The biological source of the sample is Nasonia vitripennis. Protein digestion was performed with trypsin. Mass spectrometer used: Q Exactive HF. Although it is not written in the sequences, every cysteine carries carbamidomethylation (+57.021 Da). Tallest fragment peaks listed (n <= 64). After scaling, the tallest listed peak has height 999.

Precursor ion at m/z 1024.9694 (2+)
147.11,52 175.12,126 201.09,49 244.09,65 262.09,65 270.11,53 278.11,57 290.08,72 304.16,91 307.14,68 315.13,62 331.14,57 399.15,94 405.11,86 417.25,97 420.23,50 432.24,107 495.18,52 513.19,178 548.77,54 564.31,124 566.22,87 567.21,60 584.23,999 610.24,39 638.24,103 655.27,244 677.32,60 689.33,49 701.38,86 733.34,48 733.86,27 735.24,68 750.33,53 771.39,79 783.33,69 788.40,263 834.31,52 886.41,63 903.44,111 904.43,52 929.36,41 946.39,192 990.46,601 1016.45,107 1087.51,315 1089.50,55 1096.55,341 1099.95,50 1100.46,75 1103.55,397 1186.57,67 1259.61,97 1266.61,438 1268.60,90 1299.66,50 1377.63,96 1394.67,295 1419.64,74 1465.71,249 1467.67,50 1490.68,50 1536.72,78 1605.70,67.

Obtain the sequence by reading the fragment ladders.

Given a precursor m/z of 1024.9694 and a charge of 2+, the neutral mass equals 2047.924 Da.

Series: y; read from: C-terminus; start: water plus a proton (19.018):
y1 175.12: +156.10 = R
y2 304.16: +129.04 = E
y3 417.25: +113.09 = L/I
y4 564.31: +147.06 = F
y5 701.38: +137.07 = H
y6 788.40: +87.02 = S
y7 903.44: +115.04 = D
y8 990.46: +87.02 = S
y9 1103.55: +113.09 = L/I
y10 1266.61: +163.06 = Y
y11 1394.67: +128.06 = Q
y12 1465.71: +71.04 = A
Last y ion to whole peptide (MH+): 583.22 = an open gap

b ladder from the N-terminus, baseline proton = 1.007:
b? 270.11: +269.10 = an open gap
b? 399.15: +129.04 = E
b? 513.19: +114.04 = N
b? 584.23: +71.04 = A
b? 655.27: +71.04 = A
b? 783.33: +128.06 = Q
b? 946.39: +163.06 = Y

Putting the steps together: {269.10}ENAAQYLSDSHFLER. This is not a full sequence. I and L are not distinguished.

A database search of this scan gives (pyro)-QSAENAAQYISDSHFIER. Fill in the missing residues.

(pyro)-QSA weighs 269.101, for the gap of 269.10.
The peptide's calculated mass is 2047.924 Da.

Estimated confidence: near certain
What each peak is:
175.12: y1
304.16: y2
417.25: y3
564.31: y4
701.38: y5
788.40: y6
903.44: y7
990.46: y8
1103.55: y9
1266.61: y10
1394.67: y11
1465.71: y12
733.34: y12++
1536.72: y13
270.11: b3
399.15: b4
513.19: b5
584.23: b6
655.27: b7
783.33: b8
946.39: b9
771.39: y6-NH3
886.41: y7-NH3
1377.63: y11-NH3
689.33: y11-NH3++
495.18: b5-H2O
566.22: b6-H2O
567.21: b6-NH3
638.24: b7-NH3
929.36: b9-NH3
1016.45: prec-NH3++
201.09: internal AE
244.09: internal EN
315.13: internal AEN